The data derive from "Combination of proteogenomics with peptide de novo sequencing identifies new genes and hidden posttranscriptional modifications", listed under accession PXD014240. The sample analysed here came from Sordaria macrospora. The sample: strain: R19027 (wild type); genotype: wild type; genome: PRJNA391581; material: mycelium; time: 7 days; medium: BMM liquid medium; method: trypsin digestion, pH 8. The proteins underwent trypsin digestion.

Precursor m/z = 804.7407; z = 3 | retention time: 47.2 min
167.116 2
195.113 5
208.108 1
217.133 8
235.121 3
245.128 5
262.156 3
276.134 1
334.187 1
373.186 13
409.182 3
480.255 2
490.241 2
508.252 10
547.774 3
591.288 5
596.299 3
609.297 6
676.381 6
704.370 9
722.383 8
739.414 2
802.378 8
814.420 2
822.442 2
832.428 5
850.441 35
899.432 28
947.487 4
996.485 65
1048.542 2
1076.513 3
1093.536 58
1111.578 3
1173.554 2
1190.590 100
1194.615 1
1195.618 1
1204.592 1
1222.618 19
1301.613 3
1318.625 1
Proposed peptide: SSPHVTIQPFQPPPPPNSASGNR
Confidence: confident, 99%
Mods: none; Formula: C106H162N32O33; Error: +0.9 ppm; Explained intensity: 94%; Source protein: Thiaminase-2/PQQC domain-containing protein (SMACR_01058, A0A8S8ZRV8); Position in protein: 360-382; Protein's organism: Sordaria macrospora; Neutral mass: 2411.200 Da; Residues the ladder does not order: S1-H4, F10-Q11, P16-N17, S18-R23
Fragment matches: int(PP-CO) at 167.116; int(PP) at 195.113; y4-H2O++ at 208.108; int(PF-CO) at 217.133; int(PH) at 235.121; int(PF) at 245.128; int(FQ) at 276.134; int(PHV) at 334.187; int(QPF) at 373.186; b4 at 409.182; a5 at 480.255; b5-H2O at 490.241; b5 at 508.252; y6 at 591.288; b6 at 609.297; b7-H2O at 704.370; b7 at 722.383; y8 at 802.378; a8 at 822.442; b8-H2O at 832.428; b8 at 850.441; y9 at 899.432; b9 at 947.487; y10 at 996.485; y11-NH3 at 1076.513; y11 at 1093.536; y12-NH3 at 1173.554; y12 at 1190.590; b11 at 1222.618; y13-NH3 at 1301.613